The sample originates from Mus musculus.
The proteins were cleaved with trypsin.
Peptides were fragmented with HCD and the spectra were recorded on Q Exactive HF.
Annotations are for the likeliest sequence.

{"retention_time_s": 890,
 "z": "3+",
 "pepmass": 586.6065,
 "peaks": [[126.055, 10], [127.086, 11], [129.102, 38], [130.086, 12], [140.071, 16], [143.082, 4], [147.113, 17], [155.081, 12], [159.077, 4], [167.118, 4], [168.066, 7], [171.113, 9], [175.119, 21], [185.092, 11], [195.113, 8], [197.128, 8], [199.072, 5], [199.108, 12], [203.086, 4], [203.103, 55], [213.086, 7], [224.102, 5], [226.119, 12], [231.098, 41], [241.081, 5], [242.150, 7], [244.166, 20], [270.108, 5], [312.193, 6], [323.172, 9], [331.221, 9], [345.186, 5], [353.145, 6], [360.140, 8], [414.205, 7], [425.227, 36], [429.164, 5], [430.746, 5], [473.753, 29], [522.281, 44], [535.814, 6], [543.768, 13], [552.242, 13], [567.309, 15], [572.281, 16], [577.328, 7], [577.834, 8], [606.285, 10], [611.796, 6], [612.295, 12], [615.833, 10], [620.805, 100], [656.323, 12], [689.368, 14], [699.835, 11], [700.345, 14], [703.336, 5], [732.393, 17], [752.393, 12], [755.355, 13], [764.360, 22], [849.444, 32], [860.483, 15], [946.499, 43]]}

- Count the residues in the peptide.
  Peptide length = 18 residues.

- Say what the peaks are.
  175.119 is y1 +R; 331.221 is y2 +R; 689.368 is y6; 345.186 is y6^2; 543.768 is y11^2; 572.281 is y12^2 +G; 620.805 is y13^2 +P; 656.323 is y14^2 +A; 699.835 is y15^2 +S; 764.360 is y16^2 +E; 231.098 is b2 +TE; 360.140 is b3 +E; 611.796 is y13-H2O^2; 612.295 is y13-NH3^2; 755.355 is y16-H2O^2; 213.086 is b2-H2O; 429.164 is b4-H2O; 203.103 is a2; 226.119 is int APG; 323.172 is int APGP

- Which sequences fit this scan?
  TEESAPGPGGADAASERR
Probability correct: 99%
Competing matches: none close

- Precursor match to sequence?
  The error is 0.0 ppm, given a calculated m/z of 586.6065.

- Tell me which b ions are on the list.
  b2 and b3.

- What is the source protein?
  Multidrug and toxin extrusion protein 1 (Slc47a1, Q8K0H1), residues 4 to 21.